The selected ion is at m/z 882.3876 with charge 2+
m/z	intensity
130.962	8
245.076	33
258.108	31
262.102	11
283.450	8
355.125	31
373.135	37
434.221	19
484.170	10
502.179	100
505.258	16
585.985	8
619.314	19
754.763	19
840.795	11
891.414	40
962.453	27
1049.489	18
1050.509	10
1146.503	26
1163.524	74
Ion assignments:
b4+	502.179
y12+	1163.524
y9+	891.414
b3+	373.135
b2+	245.076
b3-H2O+	355.125
internal EQ	258.108
y10+	962.453
y12-NH3+	1146.503
y4+	434.221
y6+	619.314
y11+	1049.489
y5+	505.258
b4-H2O+	484.170
Call: (fo)-SEQEVNSASNANAGTEK (prob. 0.45); or S(fo)EQEVNSASNANAGTEK (prob. 0.40)
The peaks do not settle the modification site.
Neutral mass: 1762.761 Da

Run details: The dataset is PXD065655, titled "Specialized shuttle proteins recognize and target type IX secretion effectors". The sample is from Flavobacterium johnsoniae. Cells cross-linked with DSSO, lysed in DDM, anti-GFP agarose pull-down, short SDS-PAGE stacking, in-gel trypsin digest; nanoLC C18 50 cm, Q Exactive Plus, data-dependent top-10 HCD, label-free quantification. Protein digestion was performed with trypsin. The instrument in this experiment was Q Exactive Plus. Fragment peaks have been charge-reduced to 1+ wherever their charge could be determined.